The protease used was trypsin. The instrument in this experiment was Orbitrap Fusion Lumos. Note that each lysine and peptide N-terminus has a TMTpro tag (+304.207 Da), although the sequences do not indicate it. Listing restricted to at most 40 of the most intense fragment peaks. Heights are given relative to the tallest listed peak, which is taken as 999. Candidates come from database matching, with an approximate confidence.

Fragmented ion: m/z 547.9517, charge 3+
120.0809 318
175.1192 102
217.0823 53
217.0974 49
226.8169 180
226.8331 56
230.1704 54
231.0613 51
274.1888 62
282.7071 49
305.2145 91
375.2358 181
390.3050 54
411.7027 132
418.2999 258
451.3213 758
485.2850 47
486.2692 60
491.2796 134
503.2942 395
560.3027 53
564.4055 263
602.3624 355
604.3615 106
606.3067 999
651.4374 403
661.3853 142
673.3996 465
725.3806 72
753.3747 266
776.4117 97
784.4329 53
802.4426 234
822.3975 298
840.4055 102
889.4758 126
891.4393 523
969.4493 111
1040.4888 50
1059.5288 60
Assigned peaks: {"175.1192": "y1", "274.1888": "y2", "375.2358": "y3", "503.2942": "y4", "602.3624": "y5", "673.3996": "y6", "802.4426": "y7", "889.4758": "y8", "491.2796": "b2", "606.3067": "b3", "753.3747": "b4", "840.4055": "b5", "969.4493": "b6", "1040.4888": "b7", "485.2850": "y4-18", "486.2692": "y4-17", "784.4329": "y7-18", "822.3975": "b5-18", "725.3806": "a4", "217.0823": "internal-SE", "120.0809": "imm F", "305.2145": "tag ion"}
Peptide: S(fo)ADFSEAVQTVR (very likely, 90%)
Modified residues: formylation on S1
Monoisotopic mass: 1640.8331 Da
Precursor mass error: +0.1 ppm
Intensity explained: 58%
Backbone bonds with an ion: 10 of 11
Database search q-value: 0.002
Protein match: Major outer membrane protein (Bd0427, Q6MQN4)
Residues: 90-101
Order taken from the database: S1-A2